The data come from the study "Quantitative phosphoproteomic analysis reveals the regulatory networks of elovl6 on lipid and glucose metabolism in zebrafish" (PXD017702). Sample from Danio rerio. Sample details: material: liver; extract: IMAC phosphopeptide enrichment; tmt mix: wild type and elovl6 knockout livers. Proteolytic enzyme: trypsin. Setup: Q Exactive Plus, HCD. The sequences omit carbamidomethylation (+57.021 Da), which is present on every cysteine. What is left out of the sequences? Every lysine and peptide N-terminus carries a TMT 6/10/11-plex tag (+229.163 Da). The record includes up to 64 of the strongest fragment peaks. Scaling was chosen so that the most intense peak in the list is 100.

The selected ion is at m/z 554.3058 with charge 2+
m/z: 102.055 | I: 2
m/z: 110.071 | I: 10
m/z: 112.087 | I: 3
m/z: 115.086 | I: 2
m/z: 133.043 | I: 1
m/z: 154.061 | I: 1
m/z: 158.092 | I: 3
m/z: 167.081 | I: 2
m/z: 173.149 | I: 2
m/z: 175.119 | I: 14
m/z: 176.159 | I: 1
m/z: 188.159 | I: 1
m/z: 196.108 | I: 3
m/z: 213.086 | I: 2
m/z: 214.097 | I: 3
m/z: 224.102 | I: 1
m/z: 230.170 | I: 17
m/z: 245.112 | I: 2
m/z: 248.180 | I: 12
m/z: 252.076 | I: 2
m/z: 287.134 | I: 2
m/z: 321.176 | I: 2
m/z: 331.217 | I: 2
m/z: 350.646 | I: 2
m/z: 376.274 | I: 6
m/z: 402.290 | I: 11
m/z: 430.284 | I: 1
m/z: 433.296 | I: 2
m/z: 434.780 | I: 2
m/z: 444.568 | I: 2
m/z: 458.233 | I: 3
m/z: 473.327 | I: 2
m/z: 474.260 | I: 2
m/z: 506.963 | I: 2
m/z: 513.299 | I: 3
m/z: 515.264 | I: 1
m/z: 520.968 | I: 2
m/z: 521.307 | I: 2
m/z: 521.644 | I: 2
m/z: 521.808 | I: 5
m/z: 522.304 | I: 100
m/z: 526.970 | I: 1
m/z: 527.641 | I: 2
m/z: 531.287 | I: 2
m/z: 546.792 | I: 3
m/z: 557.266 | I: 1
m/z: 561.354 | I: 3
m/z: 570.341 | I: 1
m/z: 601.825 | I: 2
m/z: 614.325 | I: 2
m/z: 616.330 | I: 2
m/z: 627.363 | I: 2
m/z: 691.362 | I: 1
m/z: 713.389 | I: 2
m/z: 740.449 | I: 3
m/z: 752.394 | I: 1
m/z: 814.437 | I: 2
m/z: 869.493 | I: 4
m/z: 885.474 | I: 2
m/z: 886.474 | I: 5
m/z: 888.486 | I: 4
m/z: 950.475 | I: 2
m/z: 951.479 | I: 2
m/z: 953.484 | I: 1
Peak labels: 102.055 (imm. E) | 112.087 (imm. R-NH3) | 158.092 (y1-NH3) | 175.119 (y1) | 230.170 (intact tag) | 287.134 (y2-NH3) | 331.217 (b1) | 402.290 (a2) | 430.284 (b2) | 522.304 (parent-CH4SO^2+) | 531.287 (y5) | 570.341 (b4-CH4SO) | 614.325 (y6-CH4SO) | 616.330 (b4-H2O) | 627.363 (b5-CH4SO) | 691.362 (b5) | 713.389 (y7-CH4SO) | 740.449 (b6-CH4SO) | 869.493 (b7-CH4SO)
Peptide candidates:
1. TVM[Oxidation]GGLER | 90%
Mods: oxidation on M3 | Matched intensity: 60% | Precursor neutral mass: 1106.597 Da